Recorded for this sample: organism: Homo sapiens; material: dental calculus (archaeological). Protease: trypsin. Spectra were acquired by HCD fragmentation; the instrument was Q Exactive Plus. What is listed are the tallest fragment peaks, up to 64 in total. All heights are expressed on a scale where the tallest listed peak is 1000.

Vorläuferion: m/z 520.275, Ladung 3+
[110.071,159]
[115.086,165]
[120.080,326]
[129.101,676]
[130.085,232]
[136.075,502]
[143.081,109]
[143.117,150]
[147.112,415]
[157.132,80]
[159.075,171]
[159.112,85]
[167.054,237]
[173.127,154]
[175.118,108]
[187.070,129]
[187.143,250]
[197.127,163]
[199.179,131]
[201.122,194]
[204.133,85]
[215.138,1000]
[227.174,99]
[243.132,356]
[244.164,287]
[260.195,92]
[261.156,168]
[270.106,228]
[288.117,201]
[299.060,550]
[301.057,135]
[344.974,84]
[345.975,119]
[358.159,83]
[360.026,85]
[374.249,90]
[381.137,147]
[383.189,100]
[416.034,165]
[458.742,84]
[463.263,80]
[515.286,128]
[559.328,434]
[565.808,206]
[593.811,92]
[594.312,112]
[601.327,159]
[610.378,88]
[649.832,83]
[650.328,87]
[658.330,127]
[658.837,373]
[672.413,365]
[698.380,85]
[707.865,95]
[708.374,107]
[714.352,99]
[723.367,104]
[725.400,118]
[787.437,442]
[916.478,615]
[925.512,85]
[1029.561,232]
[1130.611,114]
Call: LEN(deam)ATLEDLGQARK (near certain)
Mods: deamidation on N3 | Elemental formula: C65H111N19O25 | Theoretical neutral mass: 1557.7999 Da | Bonds covered: 11 of 13 | Residues whose order the peaks leave open: G10-Q11, A12-R13
Matched peaks:
ion	m/z
y1-H2O	129.101
y1-NH3	130.085
y1	147.112
N(deam)A-CO internal	159.075
N(deam)A internal	187.070
a2	215.138
b2	243.132
N(deam)AT-H2O internal	270.106
N(deam)AT internal	288.117
b3	358.159
y3	374.249
y8^2	458.742
y9^2	515.286
y5	559.328
y10^2	565.808
y11^2	601.327
y12-H2O^2	649.832
y12-NH3^2	650.328
y12^2	658.837
y6	672.413
y13-H2O^2	714.352
y13^2	723.367
y7	787.437
y8	916.478
y9	1029.561
y10	1130.611